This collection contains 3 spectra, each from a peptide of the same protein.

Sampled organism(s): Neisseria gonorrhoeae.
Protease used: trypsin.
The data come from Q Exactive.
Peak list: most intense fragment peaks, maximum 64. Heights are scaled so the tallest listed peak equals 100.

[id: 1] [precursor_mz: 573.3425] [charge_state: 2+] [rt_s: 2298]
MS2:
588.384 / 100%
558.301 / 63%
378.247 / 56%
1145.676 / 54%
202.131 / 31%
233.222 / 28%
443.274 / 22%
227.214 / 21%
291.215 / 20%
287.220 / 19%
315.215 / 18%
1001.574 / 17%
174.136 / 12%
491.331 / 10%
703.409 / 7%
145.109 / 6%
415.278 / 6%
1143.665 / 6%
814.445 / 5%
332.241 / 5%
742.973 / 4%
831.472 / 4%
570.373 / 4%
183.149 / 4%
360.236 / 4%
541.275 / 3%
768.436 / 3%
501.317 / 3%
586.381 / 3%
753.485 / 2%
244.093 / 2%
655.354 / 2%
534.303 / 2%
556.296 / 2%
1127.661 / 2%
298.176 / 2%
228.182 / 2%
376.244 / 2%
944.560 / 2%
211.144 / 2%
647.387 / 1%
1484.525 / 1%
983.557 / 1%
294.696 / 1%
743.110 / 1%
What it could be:
1. (+144.10)-GIQDPISK(+144.10) | 99%
Peak labels:
291.215,y1
378.247,y2
491.331,y3
588.384,y4
294.696,y4^2
703.409,y5
831.472,y6
944.560,y7
202.131,b1
315.215,b2
443.274,b3
558.301,b4
655.354,b5
768.436,b6
360.236,y2-18
570.373,y4-18
814.445,y6-17
541.275,b4-17
174.136,a1
287.220,a2
415.278,a3
1145.676,prec
183.149,internal PI-28
211.144,internal PI
244.093,internal QD
298.176,internal PIS
145.109,tag ion

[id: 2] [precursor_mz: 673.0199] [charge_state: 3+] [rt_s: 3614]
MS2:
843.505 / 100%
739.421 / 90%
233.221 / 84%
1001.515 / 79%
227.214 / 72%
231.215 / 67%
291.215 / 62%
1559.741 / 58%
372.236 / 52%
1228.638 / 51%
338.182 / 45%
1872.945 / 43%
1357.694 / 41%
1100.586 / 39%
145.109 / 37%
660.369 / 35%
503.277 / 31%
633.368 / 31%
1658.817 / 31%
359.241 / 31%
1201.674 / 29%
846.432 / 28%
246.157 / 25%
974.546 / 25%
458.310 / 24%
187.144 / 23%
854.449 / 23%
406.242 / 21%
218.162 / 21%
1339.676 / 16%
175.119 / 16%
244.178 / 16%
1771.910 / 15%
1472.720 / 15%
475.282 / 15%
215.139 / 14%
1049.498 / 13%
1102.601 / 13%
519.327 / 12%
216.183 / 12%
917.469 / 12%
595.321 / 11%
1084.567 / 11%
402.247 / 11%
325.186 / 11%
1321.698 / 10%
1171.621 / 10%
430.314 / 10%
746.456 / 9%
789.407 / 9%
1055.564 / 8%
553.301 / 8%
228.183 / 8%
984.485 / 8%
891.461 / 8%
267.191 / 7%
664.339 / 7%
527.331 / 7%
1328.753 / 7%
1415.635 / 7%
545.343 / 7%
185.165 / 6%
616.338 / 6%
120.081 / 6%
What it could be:
1. (+144.10)-TLVSDEGAVFDK(+144.10)EYR | 99%
Peak labels:
175.119,y1
338.182,y2
739.421,y4
854.449,y5
1001.515,y6
1100.586,y7
1171.621,y8
1228.638,y9
1357.694,y10
1472.720,y11
1559.741,y12
1658.817,y13
1771.910,y14
246.157,b1
359.241,b2
458.310,b3
545.343,b4
660.369,b5
789.407,b6
846.432,b7
917.469,b8
984.485,y6-17
1339.676,y10-18
527.331,b4-18
218.162,a1
430.314,a3
402.247,internal K(+144.10)E
664.339,internal FDK(+144.10)E
120.081,immonium F
145.109,tag ion
Probable co-eluting peptide: (+144.10)-VQMPINLDK(+144.10) (2+), giving y1 291.215, b2 372.236, y2 406.242, b3 503.277, y3 519.327, y4 633.368, y5 746.456, y6 843.505, y7 974.546, b8 1055.564, y8 1102.601

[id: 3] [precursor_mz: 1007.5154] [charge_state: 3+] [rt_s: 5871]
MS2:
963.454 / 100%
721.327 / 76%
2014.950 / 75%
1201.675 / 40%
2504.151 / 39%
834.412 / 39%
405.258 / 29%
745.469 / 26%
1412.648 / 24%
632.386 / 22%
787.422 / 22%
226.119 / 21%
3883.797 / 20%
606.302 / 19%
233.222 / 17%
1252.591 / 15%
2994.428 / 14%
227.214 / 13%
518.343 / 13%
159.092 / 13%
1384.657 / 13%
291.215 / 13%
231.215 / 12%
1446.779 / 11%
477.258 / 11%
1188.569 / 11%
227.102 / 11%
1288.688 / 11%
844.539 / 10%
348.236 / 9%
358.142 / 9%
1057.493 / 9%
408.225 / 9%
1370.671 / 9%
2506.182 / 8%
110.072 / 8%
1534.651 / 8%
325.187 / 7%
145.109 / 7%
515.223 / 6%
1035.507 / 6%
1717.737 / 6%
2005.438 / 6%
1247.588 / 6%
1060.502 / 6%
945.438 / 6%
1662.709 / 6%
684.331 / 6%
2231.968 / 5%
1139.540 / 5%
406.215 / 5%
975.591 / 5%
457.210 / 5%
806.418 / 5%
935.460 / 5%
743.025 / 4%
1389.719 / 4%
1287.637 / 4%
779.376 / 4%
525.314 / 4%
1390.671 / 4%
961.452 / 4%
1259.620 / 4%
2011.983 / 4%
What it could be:
1. (+144.10)-FNAEDIEPQVTWGTSPEMVLNIGGK(+144.10) | 99%
Peak labels:
291.215,y1
348.236,y2
405.258,y3
518.343,y4
632.386,y5
745.469,y6
844.539,y7
1201.675,y10
1446.779,y13
477.258,b3
606.302,b4
721.327,b5
834.412,b6
963.454,b7
1060.502,b8
1188.569,b9
1287.637,b10
945.438,b7-18
1370.671,b11-18
806.418,a6
935.460,a7
226.119,internal PQ
227.102,internal EP
325.187,internal PQV
358.142,internal PEM
457.210,internal PEMV
159.092,immonium W
145.109,tag ion

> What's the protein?
3-isopropylmalate dehydratase large subunit (leuC, Q5F8T1).

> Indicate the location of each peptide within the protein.
GIQDPISK (74-81), TLVSDEGAVFDKEYR (266-280), FNAEDIEPQVTWGTSPEMVLNIGGK (281-305).

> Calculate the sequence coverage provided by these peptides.
Coverage: 48 of 469 residues, 10%.